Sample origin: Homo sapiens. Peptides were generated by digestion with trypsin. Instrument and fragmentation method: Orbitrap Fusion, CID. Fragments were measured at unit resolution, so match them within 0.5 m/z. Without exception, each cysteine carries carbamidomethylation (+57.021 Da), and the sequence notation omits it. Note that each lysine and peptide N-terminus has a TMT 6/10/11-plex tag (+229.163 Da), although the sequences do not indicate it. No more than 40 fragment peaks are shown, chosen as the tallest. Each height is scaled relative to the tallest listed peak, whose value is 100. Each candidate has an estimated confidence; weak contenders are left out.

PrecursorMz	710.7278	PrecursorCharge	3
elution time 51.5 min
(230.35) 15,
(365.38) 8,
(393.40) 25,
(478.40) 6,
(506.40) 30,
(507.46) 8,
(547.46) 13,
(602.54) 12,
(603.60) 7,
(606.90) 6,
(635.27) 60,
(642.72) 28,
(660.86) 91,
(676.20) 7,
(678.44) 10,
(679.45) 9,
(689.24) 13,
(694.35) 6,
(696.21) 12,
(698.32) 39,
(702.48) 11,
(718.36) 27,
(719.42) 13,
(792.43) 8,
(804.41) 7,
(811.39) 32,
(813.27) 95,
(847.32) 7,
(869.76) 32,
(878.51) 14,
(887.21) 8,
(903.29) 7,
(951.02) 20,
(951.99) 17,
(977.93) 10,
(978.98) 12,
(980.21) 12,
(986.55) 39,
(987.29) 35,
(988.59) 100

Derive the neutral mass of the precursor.
Take the m/z, subtract 1.00728, multiply what remains by 3, and you get 2129.162 Da.

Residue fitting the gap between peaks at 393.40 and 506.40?
The difference is 113.00, which corresponds to leucine or isoleucine (L/I), residue mass 113.08.

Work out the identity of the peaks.
365.38,a1
393.40,b1
478.40,a2
506.40,b2
507.46,b2 isotope
547.46,y3
642.72,y7^2
660.86,b7^2
718.36,b4
719.42,b4 isotope
792.43,b9^2
811.39,y5
813.27,y10^2
847.32,b5
869.76,y11^2

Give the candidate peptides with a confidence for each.
YLPDEKDTYGNK
Match confidence: 99%
Alternatives: none found

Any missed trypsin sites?
Yes, 1: after K6.